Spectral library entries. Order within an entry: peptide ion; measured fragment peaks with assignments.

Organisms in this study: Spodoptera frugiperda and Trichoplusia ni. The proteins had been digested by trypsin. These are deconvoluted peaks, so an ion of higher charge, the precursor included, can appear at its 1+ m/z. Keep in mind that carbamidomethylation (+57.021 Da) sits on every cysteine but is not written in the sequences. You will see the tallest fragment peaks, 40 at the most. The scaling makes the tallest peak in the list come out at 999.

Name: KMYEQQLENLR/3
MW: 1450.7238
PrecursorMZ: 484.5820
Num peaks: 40
129.102 180
159.113 517
175.119 183 y1
187.108 192
201.124 246
216.098 349
229.117 105
240.098 111
244.166 107
258.145 176
273.120 423
326.180 92
327.165 60
344.193 228
354.178 102
371.226 100
372.190 341
384.737 109
402.248 306 y3
423.210 127 b3
424.256 113
436.239 165
442.271 172
468.246 91
513.275 230 y4-H2O
531.289 999 y4
552.247 172 b4
555.354 115
569.274 152
612.384 141
644.373 613 y5
654.415 141
663.288 102 b5-NH3
680.307 206 b5
697.337 112
741.431 111
755.406 138 y6-NH3
783.462 465
808.364 111 b6
839.426 60
Conf.: almost certain, 99%

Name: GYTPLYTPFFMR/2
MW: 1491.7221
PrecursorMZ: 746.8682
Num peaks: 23
120.081 47 immonium F
129.469 46
131.137 48
183.150 378 internal PL-CO
193.097 272 a2
201.585 54
211.144 259 internal PL
212.901 47
221.094 139 b2
336.275 55
374.210 75 internal PLY
392.194 60 internal PFF
431.414 55
432.821 53
697.349 537 y5
764.176 69
798.398 492 y6
801.368 177
961.461 960 y7
988.482 67
1074.542 305 y8
1121.469 75
1171.600 999 y9
Conf.: almost certain, 99%

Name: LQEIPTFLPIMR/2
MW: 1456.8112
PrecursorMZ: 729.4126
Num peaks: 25
131.117 45
175.119 17 y1
225.124 39 b2-NH3
242.150 215 b2
258.110 30 internal QE
288.202 11
346.176 12 internal PTF
354.168 39 b3-NH3
371.193 308 b3
459.265 12
499.271 11 y4-NH3
501.233 11
516.294 36 y4
599.349 13
600.365 10
612.261 15
776.446 14 y6
877.497 17 y7
879.557 54
974.550 999 y8
976.544 30
1087.637 80 y9
1216.680 177 y10
1305.704 13
1306.686 16
Conf.: almost certain, 99%

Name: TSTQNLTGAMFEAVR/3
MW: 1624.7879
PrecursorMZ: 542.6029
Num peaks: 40
120.081 249 immonium F
129.103 52
147.114 43
159.092 47
161.092 56 a2
175.119 122 y1
189.087 45 b2
199.108 48
221.129 56
227.102 195
230.113 58 internal TQ
235.108 56
243.133 39
244.166 59
249.123 125 internal FE-CO
277.118 65 internal FE
311.172 38 y5 2+
340.187 219
345.227 274 y3
364.683 47
393.194 51
411.223 178
466.267 180
474.268 594 y4
501.307 63
532.238 117 b5
535.326 38
621.338 999 y5
645.319 54 b6
752.378 465 y6
785.371 51 b8-H2O
801.448 38
823.408 119 y7
839.393 44
856.408 53 b9-H2O
874.430 62 b9
880.430 493 y8
981.464 272 y9
982.488 68
1590.847 97
Conf.: almost certain, 99%